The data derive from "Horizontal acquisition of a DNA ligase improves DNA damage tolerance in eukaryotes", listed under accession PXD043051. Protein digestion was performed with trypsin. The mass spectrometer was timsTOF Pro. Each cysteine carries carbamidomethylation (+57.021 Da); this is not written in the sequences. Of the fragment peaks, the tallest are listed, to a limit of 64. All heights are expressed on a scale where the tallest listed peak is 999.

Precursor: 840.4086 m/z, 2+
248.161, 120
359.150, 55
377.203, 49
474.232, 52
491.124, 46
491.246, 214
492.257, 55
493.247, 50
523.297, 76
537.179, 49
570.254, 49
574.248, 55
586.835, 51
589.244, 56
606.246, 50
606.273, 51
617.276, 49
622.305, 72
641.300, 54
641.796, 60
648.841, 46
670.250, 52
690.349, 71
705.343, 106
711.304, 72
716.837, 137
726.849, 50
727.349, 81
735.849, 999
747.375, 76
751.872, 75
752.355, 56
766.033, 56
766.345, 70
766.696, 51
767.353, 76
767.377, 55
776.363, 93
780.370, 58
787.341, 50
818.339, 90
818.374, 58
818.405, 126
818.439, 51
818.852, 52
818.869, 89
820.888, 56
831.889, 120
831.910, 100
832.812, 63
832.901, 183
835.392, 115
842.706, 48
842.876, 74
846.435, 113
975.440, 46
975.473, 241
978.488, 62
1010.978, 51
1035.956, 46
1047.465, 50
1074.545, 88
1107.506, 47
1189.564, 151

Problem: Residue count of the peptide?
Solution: Length: 15 residues.

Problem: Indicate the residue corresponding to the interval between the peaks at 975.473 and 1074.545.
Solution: The gap amounts to 99.072; the matching residue is valine (V) at residue mass 99.068.

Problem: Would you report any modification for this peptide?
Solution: No, none.

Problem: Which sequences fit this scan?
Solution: SRLESSSVEVDNETK
Confidence: firm, 99%
Also possible: none

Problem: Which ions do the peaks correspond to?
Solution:
248.161 y2
377.203 y3
491.246 y4
589.244 y5-NH3
606.273 y5
705.343 y6
716.837 b13 2+
747.375 b7
767.353 b14 2+
818.439 a8
831.889 prec-NH3 2+
846.435 b8
975.473 b9
1074.545 b10
1107.506 y10
1189.564 b11

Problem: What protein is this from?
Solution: ACB domain-containing protein (IZO911_LOCUS15576, A0A819BLN9, Adineta steineri), residues 36 to 50 (shared; other genes: 3).